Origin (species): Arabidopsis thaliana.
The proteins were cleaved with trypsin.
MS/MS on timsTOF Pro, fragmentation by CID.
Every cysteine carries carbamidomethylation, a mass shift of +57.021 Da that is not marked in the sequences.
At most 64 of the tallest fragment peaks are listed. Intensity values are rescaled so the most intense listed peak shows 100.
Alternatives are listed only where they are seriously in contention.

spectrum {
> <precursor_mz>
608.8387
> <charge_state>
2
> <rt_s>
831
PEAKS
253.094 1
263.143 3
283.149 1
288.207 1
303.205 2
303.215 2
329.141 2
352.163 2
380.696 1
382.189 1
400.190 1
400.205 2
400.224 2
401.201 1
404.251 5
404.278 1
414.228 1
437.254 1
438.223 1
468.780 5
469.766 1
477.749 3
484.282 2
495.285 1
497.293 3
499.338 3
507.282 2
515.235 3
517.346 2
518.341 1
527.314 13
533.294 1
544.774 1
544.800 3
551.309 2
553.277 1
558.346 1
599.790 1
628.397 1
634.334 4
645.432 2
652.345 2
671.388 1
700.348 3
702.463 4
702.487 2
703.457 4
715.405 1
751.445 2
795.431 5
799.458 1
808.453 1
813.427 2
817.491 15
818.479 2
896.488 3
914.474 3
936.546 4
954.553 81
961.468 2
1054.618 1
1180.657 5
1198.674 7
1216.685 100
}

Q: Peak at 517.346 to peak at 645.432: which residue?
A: Gap of 128.086 observed, consistent with residue mass 128.095 for lysine (K).

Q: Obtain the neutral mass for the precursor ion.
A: A neutral mass of 1215.663 Da follows from (m/z − 1.00728) × 2.

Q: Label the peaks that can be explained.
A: b2 (263.143) | y3 (303.205) | b3-H2O (382.189) | b3 (400.205) | y4 (404.251) | y9-H2O^2+ (468.780) | y5-H2O (499.338) | b9^2+ (507.282) | b4 (515.235) | y5 (517.346) | y10^2+ (527.314) | y6 (645.432) | b6 (700.348) | y7 (702.463) | b7-H2O (795.431) | b7 (813.427) | y8 (817.491) | b8-H2O (896.488) | b8 (914.474) | y9-H2O (936.546) | y9 (954.553) | prec (1216.685)

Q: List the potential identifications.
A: YVHDGKLTVGK
Conf.: 0.99

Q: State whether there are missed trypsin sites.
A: The number of missed sites is 1: after K6.